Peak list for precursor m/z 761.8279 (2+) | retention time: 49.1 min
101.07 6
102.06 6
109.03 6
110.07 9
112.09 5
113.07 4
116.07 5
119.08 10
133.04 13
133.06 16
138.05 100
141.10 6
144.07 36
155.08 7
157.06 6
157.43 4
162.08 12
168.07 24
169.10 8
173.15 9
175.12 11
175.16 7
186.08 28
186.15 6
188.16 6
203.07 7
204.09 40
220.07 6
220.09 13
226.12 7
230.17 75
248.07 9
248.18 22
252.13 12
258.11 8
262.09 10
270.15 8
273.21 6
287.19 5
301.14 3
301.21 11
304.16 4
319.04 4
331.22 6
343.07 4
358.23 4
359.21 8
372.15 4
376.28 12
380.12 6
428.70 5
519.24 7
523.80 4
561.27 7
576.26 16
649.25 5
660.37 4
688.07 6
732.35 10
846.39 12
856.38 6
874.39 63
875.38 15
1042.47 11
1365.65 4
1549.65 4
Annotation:
133.06: y1 +N
220.09: y2 +S
380.12: y3 +C(+57.02)
649.25: y6 +PAT
359.21: b1 +(+229.16)-E
519.24: b2 +C(+57.02)
576.26: b3 +G
874.39: b6 +PSN
1042.47: b8 +PA
203.07: y2-NH3
856.38: b6-H2O
331.22: a1
846.39: a6
252.13: PAT-H2O internal
270.15: PAT internal
102.06: Imm-E
133.04: Imm-C(cam)
230.17: intact tag
Possible sequences: {"(+229.16)-EC(+57.02)GPSNPATC(+57.02)SN": 0.99}
Theoretical neutral mass: 1521.6391 Da | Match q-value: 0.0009 | From protein: VWFD domain-containing protein (F6WJD5) | Protein positions: 300-311 | Observed mass: 1521.641 Da | Specificity: one end was not made by the enzyme

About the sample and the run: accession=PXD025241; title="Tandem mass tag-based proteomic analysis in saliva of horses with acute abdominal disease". Sample origin: Equus caballus. Proteolysis: trypsin. Measured on Q Exactive Plus.